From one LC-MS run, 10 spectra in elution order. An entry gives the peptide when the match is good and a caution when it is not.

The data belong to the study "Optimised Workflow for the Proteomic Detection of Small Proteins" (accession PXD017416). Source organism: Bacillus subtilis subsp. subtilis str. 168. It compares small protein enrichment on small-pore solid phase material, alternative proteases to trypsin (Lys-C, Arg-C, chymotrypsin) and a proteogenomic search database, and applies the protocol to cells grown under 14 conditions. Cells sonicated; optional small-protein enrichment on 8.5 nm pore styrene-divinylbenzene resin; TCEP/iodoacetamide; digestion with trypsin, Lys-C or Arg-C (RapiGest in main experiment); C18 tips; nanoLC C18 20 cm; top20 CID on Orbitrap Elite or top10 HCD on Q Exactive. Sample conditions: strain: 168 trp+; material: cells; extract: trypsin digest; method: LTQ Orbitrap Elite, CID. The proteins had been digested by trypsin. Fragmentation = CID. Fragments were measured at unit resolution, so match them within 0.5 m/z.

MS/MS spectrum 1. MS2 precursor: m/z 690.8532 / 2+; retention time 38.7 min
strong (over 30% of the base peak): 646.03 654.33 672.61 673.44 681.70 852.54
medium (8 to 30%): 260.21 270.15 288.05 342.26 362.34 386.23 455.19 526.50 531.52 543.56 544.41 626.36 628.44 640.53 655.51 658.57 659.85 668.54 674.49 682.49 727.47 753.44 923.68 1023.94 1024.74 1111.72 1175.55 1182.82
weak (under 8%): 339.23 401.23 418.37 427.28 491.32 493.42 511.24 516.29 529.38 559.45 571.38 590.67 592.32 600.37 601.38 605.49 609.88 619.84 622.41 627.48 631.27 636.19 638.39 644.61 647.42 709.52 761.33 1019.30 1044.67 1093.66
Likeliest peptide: none found
Neutral mass: 1379.692 Da

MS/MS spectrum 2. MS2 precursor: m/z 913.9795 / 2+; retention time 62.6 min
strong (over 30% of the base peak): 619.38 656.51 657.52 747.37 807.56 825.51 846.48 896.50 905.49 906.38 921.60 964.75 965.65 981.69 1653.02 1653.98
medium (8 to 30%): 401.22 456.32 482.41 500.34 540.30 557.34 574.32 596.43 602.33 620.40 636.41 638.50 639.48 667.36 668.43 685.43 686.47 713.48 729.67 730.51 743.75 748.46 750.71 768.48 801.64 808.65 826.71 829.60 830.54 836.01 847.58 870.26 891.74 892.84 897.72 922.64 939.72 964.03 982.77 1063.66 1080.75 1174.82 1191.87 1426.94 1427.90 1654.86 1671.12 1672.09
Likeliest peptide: (cam)-VGGANYQVPVEVRPER [0.70]
Neutral mass: 1825.944 Da
Fragment matches: y3 at 401.22, b5 at 456.32, y4 at 557.34, b6-17 at 602.33, b6 at 619.38, b6 isotope at 620.40, y5-18 at 638.50, y5-17 at 639.48, y5 at 656.51, y5 isotope at 657.52, y11(2+) at 686.47, b7-17 at 730.51, y12(2+) at 743.75, b7 at 747.37, b7 isotope at 748.46, y6-17 at 768.48, y14(2+) at 807.56, y15(2+) at 836.01, b8 at 846.48, b8 isotope at 847.58, y8 at 981.69, y8 isotope at 982.77, y9-17 at 1063.66, y9 at 1080.75, b13 at 1426.94, b13 isotope at 1427.90, b15 at 1653.02, b15 isotope at 1653.98

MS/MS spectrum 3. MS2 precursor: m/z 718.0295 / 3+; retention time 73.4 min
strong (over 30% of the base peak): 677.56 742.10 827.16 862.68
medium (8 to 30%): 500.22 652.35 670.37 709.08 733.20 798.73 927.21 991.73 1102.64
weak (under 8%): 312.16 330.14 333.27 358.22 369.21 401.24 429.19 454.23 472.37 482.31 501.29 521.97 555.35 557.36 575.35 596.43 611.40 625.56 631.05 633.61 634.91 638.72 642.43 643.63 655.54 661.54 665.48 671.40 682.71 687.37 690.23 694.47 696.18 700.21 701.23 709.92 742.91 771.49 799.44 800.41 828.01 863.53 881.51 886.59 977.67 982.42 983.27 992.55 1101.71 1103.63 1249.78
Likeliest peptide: AVEEAGIEPVDRPEIDVE(cam)K [0.40] / AVEEAGIEPVDRPEID(cam)VEK [0.15] / AVEEAGIEPVDRPE(cam)IDVEK [0.15]
The peaks do not settle the modification site.
Neutral mass: 2151.067 Da
Fragment matches (top candidate): a4 at 401.24, b4 at 429.19, b5-18 at 482.31, b5 at 500.22, b5 isotope at 501.29, b6 at 557.36, b7-18 at 652.35, b7 at 670.37, b7 isotope at 671.40, y11(2+) at 677.56, y12-18(2+) or y12-17(2+) at 733.20, y12(2+) at 742.10, y13(2+) at 798.73, b8 at 799.44, b8 isotope at 800.41, y14(2+) at 827.16, y15(2+) at 862.68, y16(2+) at 927.21, y17(2+) at 991.73

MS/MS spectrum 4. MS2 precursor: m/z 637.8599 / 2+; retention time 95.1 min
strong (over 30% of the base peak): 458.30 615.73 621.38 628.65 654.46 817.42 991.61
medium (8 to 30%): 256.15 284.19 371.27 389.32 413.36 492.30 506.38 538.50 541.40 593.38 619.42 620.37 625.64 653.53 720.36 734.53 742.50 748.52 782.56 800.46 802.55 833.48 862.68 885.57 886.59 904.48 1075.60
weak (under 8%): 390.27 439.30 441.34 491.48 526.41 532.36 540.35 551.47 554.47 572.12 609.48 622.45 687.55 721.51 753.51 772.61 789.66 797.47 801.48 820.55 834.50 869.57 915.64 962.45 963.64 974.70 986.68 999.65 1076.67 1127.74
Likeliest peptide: (cam)-LIEQLYSPVR [0.70]
Neutral mass: 1273.705 Da
Fragment matches: y2-18 or a2 at 256.15, b2 at 284.19, y3 at 371.27, b3 at 413.36, y4-17 at 441.34, y4 at 458.30, b4 at 541.40, y5 at 621.38, y5 isotope at 622.45, p-18(2+) at 628.65, b5 at 654.46, y6 at 734.53, b6-17 at 800.46, b6-17 isotope at 801.48, b6 at 817.42, y7 at 862.68, b7 at 904.48, y8 at 991.61

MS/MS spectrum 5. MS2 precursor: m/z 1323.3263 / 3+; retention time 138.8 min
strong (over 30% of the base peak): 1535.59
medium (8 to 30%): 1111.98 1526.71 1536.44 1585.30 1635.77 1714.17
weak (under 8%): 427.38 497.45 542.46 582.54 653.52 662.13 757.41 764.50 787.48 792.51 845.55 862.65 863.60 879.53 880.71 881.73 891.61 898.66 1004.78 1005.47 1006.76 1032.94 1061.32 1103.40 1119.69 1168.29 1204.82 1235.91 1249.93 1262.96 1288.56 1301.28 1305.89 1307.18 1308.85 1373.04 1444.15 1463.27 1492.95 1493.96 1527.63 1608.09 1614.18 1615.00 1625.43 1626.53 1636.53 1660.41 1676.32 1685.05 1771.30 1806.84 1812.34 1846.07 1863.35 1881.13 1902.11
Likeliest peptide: QNIADGVTVPSC(cam)INYITGPSN(deam)SADIEMDLVVGVHGPVK [0.75]
Neutral mass: 3966.957 Da
Fragment matches: b4 at 427.38, y8 at 792.51, y9 at 891.61, y22-18(2+) at 1103.40, y22(2+) at 1111.98, y11 at 1119.69, y25(2+) at 1307.18, y14 at 1492.95, y14 isotope at 1493.96, y29-18(2+) at 1526.71, y29(2+) at 1535.59, y30(2+) at 1585.30, y15 at 1608.09, b15-18 at 1615.00, y31(2+) at 1635.77, y33(2+) at 1714.17, y18 at 1881.13

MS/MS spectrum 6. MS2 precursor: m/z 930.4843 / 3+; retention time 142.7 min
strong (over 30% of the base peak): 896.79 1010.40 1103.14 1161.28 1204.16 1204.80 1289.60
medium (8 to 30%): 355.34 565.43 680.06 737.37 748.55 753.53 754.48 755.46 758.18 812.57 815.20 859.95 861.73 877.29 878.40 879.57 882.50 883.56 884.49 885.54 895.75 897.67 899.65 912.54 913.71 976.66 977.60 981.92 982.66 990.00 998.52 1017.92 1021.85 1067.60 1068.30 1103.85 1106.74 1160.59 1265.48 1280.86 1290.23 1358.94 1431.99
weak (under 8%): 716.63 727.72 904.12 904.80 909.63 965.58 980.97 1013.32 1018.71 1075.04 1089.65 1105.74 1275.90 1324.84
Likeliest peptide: VIGISDAN(deam)GGLYNPDGLDIPYLLDKR [0.40] / VIGISDAN(deam)GGLYNPDGIDIPYLLDKR [0.40]
The I/L forms fit the peaks equally well.
Neutral mass: 2788.431 Da
Fragment matches (top candidate): y13(2+) at 758.18, y14(2+) at 815.20, y24(3+) at 859.95, y15(2+) at 896.79, y17(2+) at 981.92, b11 at 998.52, y18(2+) at 1010.40, y19(2+) at 1067.60, y20(2+) at 1103.14, y21(2+) at 1160.59, y22(2+) at 1204.16, y24(2+) at 1289.60

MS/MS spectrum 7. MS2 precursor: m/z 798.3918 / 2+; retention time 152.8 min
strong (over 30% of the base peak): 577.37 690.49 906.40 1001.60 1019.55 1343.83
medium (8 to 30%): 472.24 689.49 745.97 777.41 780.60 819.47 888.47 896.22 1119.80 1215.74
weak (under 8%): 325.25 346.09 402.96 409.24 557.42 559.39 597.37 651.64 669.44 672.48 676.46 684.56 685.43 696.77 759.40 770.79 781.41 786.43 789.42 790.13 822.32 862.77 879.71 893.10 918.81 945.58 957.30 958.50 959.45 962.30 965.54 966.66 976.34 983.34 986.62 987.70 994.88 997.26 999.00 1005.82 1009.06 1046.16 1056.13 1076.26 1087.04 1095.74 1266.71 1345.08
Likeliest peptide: TIDFGGWELPVQFS [0.99]
Modified residues: none; Matched intensity: 61%; Neutral mass: 1594.769 Da; Specificity: one end was not made by the enzyme
Fragment matches: y5-18 at 559.39, y5 at 577.37, y6-18 at 672.48, y6 at 690.49, b7-18 at 759.40, b7 at 777.41, p-18(2+) at 789.42, y7 at 819.47, b8-18 at 888.47, b8 at 906.40, b9-18 at 1001.60, b9 at 1019.55, y10 at 1119.80, b11 at 1215.74, y11 at 1266.71, b12 at 1343.83

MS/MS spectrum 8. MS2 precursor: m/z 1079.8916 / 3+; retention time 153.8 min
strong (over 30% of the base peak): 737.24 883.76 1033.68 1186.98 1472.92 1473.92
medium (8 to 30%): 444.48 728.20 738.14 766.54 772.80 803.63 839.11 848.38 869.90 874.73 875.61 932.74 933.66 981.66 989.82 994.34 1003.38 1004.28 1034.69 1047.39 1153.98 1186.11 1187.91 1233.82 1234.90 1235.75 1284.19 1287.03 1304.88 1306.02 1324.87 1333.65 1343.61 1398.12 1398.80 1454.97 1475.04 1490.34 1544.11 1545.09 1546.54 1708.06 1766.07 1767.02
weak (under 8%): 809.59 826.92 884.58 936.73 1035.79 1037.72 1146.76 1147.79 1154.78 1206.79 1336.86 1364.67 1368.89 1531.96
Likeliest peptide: KGGGEIVNLLGN(deam)GSAYYAPAASLTEMVEAILK [0.80] / KGGGEIVN(deam)LLGNGSAYYAPAASLTEMVEAILK [0.05]
The peaks do not settle the modification site.
Neutral mass: 3236.653 Da
Fragment matches (top candidate): y4 at 444.48, y14(2+) at 737.24, b16(2+) at 766.54, y15(2+) at 772.80, y7 at 803.63, b17-18(2+) at 839.11, b17(2+) at 848.38, b18-18(2+) at 874.73, b18(2+) at 883.76, y8 at 932.74, y8 isotope at 933.66, b10 at 981.66, b21-18(2+) at 994.34, b21(2+) at 1003.38, y9 at 1033.68, y9 isotope at 1034.69, b22-18(2+) at 1037.72, y10 at 1146.76, y10 isotope at 1147.79, b24(2+) at 1153.98, y11 at 1233.82, y11 isotope at 1234.90, y12 at 1304.88, y12 isotope at 1306.02, b27(2+) at 1333.65, b15 at 1368.89, b28(2+) at 1398.12, y14-18 at 1454.97, y14 at 1472.92, y14 isotope at 1473.92, b16 at 1531.96, y15 at 1544.11, y15 isotope at 1545.09, b31(2+) or y31-18(2+) at 1546.54, b18 at 1766.07, b18 isotope at 1767.02

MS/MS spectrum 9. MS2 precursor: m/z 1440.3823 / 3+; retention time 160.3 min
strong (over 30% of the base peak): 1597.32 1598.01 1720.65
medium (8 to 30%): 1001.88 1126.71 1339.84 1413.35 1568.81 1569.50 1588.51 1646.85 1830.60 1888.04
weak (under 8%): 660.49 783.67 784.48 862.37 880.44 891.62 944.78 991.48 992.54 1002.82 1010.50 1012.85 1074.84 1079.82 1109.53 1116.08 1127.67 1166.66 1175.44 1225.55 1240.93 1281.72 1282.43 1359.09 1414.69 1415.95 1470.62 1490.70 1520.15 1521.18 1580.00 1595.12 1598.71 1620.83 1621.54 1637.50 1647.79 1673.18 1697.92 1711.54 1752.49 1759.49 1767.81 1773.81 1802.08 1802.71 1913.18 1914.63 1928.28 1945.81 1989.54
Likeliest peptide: ENVSDDGYFVGPTIFDN(deam)VTTEMTIWKDEIFAPVLSVIR [0.55]
Neutral mass: 4318.125 Da
Fragment matches: b6 at 660.49, y7 at 783.67, b8 at 880.44, y9 at 1001.88, y9 isotope at 1002.82, b10 at 1126.71, b10 isotope at 1127.67, y20(2+) at 1175.44, y22(2+) at 1282.43, y23(2+) at 1339.84, y12 at 1359.09, y24(2+) at 1413.35, y27(2+) at 1568.81, y28-18(2+) at 1588.51, y28(2+) at 1597.32, y29(2+) at 1646.85, y14 at 1673.18, y30(2+) at 1720.65, y31(2+) at 1802.08, y32(2+) at 1830.60, y33(2+) at 1888.04, y34(2+) at 1945.81

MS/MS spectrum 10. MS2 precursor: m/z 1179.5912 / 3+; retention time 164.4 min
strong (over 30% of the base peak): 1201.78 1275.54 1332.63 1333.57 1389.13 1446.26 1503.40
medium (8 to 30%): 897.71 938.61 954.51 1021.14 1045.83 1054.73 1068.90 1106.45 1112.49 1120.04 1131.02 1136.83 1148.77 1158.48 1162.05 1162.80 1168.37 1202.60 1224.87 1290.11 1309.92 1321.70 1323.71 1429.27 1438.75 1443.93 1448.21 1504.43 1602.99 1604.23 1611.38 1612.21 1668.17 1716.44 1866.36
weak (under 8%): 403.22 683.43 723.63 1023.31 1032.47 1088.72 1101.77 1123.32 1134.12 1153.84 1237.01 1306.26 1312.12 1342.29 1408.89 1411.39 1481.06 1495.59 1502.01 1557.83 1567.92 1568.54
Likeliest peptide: TTISENNLN(deam)FYMTAAAELLEDHDAVTVVAAAIK [0.85] / TTISENN(deam)LNFYMTAAAELLEDHDAVTVVAAAIK [0.05]
The peaks do not settle the modification site.
Modified residues: deamidation on N9; Matched intensity: 53%; Neutral mass: 3535.752 Da
Fragment matches (top candidate): b4 at 403.22, y17(2+) at 897.71, y29(3+) or y21-18(2+) at 1045.83, y21(2+) at 1054.73, y31(3+) at 1112.49, y22(2+) at 1120.04, y23(2+) at 1201.78, y24(2+) at 1275.54, y13 at 1309.92, y25-18(2+) at 1323.71, y25(2+) at 1332.63, y26(2+) at 1389.13, y14 at 1438.75, y27(2+) at 1446.26, y28(2+) at 1503.40, y29(2+) at 1567.92, b29(2+) at 1568.54, y30(2+) at 1611.38, y31(2+) at 1668.17